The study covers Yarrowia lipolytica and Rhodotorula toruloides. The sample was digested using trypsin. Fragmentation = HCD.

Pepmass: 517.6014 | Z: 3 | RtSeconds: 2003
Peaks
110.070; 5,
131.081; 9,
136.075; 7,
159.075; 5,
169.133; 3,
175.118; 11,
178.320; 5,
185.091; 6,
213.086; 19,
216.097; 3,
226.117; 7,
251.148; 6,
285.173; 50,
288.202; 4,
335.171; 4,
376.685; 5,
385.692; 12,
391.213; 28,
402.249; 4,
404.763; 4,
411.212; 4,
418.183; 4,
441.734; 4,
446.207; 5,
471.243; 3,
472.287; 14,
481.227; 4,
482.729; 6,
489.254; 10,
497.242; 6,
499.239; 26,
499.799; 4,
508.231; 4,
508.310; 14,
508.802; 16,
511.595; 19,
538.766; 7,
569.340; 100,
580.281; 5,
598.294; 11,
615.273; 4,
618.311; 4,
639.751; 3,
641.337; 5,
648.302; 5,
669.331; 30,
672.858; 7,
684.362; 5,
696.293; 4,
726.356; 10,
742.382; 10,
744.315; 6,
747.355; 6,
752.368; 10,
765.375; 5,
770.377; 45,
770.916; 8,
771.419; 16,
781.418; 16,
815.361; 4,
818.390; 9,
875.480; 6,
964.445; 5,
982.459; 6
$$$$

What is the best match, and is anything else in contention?
GARPDTATPDPPSIR
Estimated confidence: secure

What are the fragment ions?
y1 = 175.12; y2 = 288.20; y4 = 472.29; y5 = 569.34; y6 = 684.36; y7 = 781.42; y7++ = 391.21; y8++ = 441.73; b5 = 497.24; b6 = 598.29; b7 = 669.33; b7++ = 335.17; b8 = 770.38; b8++ = 385.69; b10 = 982.46; b6-H2O = 580.28; b8-H2O = 752.37; b8-H2O++ = 376.69; b10-H2O = 964.45; b10-H2O++ = 482.73; a7 = 641.34; a8 = 742.38; precursor-H2O+++ = 511.60; internal PS = 185.09; internal PD = 213.09

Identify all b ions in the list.
b5, b6, b7, b8 and b10.